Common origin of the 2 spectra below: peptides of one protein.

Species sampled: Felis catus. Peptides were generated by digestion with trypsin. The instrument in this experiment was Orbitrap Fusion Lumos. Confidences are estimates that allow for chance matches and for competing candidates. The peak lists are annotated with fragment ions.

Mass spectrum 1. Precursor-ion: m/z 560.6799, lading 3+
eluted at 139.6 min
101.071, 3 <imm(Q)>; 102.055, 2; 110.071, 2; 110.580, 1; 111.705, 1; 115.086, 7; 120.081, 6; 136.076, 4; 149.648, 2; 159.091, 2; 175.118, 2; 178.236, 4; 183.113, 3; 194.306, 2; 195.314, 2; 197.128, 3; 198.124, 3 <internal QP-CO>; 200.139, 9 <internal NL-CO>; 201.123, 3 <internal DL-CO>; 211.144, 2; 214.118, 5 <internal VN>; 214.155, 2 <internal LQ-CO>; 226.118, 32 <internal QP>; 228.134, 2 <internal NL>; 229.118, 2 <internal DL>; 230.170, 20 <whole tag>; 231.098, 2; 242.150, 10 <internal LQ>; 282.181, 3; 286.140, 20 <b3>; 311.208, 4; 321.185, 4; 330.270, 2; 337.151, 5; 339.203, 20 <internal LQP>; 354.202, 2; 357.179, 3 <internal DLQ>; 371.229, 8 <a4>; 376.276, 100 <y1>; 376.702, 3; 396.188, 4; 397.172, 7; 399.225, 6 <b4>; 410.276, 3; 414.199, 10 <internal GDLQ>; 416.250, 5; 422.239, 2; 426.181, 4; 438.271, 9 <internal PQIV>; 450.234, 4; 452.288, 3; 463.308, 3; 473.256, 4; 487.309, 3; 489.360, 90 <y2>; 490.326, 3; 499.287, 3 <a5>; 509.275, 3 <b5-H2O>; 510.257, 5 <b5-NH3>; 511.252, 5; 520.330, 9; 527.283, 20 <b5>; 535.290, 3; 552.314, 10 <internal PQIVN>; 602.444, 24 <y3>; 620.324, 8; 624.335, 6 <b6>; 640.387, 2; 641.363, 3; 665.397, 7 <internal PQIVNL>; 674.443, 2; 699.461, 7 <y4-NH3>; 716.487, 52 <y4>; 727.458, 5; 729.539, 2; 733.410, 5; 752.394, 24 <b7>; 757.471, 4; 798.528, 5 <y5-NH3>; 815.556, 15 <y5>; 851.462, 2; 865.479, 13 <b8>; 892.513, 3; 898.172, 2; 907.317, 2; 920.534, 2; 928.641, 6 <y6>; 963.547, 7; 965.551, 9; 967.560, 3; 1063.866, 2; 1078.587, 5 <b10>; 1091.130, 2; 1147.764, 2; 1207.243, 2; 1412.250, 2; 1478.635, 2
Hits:
- IGDLQPQIVNLLK(+229.16)	0.99

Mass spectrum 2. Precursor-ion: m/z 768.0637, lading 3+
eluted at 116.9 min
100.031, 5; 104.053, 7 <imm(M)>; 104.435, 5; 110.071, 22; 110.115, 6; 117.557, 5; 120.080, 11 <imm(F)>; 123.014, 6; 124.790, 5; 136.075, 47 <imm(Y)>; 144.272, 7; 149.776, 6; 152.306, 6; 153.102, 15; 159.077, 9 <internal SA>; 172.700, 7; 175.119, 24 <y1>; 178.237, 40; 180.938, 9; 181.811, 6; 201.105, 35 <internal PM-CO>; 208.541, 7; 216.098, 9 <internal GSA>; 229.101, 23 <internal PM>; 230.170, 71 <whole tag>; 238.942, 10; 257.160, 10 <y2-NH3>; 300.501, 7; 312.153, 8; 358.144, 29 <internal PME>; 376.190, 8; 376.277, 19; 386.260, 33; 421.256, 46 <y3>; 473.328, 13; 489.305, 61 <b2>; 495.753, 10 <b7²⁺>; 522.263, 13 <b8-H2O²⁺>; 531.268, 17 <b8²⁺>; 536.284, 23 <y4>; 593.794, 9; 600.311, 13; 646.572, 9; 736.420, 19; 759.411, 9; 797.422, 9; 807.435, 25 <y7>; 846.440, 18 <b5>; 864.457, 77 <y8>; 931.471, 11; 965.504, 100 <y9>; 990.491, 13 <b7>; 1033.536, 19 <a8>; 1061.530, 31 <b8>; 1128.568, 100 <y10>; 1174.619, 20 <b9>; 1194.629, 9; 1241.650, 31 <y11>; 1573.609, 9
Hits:
- MK(+229.16)PMEGSALYTGSALDFVR	0.99

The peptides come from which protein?
Collagen type VI alpha 3 chain (COL6A3, A0ABI7X184).